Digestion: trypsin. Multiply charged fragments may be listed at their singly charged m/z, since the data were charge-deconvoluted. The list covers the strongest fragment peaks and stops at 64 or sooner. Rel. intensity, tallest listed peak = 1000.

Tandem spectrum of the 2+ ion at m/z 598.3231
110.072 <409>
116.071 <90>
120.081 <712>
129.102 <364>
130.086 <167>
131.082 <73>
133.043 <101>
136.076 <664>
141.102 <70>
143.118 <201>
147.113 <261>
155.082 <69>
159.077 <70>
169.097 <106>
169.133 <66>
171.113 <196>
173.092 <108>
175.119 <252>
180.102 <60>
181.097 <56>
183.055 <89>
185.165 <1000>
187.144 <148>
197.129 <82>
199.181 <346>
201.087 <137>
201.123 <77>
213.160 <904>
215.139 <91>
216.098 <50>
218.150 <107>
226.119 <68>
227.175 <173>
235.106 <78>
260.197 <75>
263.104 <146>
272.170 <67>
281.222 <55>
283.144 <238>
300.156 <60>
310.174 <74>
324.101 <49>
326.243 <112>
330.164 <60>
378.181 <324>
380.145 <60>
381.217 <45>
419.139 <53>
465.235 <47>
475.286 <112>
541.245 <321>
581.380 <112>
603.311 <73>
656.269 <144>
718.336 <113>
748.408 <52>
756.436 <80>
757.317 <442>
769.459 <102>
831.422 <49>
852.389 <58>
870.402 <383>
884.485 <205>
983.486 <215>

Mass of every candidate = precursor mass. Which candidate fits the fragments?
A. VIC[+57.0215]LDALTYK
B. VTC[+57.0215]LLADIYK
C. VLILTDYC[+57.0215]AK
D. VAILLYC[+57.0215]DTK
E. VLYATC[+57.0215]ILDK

Answer: C

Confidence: very strong
Fragment matches: 129.102 [y1-H2O], 130.086 [y1-NH3], 133.043 [Imm-C(cam)], 136.076 [Imm-Y], 147.113 [y1], 185.165 [a2], 187.144 [internal LT-CO], 197.129 [internal LT-H2O], 199.181 [internal LI-CO], 201.123 [y2-NH3], 213.160 [b2], 215.139 [internal LT], 218.150 [y2], 227.175 [internal LI], 324.101 [internal YC[+57.0215]], 326.243 [b3], 330.164 [internal LTD], 378.181 [y3], 380.145 [internal TDY], 541.245 [y4], 656.269 [y5], 757.317 [y6], 852.389 [y7-H2O], 870.402 [y7], 983.486 [y8]